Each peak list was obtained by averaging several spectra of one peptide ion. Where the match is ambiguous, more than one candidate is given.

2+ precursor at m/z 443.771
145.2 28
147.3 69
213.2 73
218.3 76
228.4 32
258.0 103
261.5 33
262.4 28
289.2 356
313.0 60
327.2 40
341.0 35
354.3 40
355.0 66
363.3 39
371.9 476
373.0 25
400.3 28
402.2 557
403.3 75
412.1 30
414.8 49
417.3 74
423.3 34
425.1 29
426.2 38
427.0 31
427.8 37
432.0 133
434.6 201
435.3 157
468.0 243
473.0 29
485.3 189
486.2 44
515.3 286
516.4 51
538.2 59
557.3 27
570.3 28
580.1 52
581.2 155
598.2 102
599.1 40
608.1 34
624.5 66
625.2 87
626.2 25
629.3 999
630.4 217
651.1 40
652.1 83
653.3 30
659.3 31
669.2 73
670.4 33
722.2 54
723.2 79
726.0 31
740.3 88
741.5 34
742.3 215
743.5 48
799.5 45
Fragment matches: y3 +AAK = 289.2; y4 +I = 402.2; y5 +I = 515.3; y6 +N = 629.3; y7 +L = 742.3; y8 +G = 799.5; b3 +SGL = 258.0; b5 +NI = 485.3; b6 +I = 598.2; b7 +A = 669.2; b8 +A = 740.3; b4-17 = 355.0; b6-17 = 581.2; y7(2+) or b4 = 371.9; precursor-18(2+) = 434.6; y4 13C = 403.3; b5 13C = 486.2; y5 13C = 516.4; b6 13C = 599.1; y6 13C = 630.4
Leading candidate: SGLNIIAAK - secure
Modifications: none | Elemental formula: C39H71N11O12 | Share of listed intensity explained: 65% | Bond coverage: 8 of 8

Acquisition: The analysed material came from Escherichia coli. Dissociation method: CID. Fragment m/z values are accurate only to about 0.5.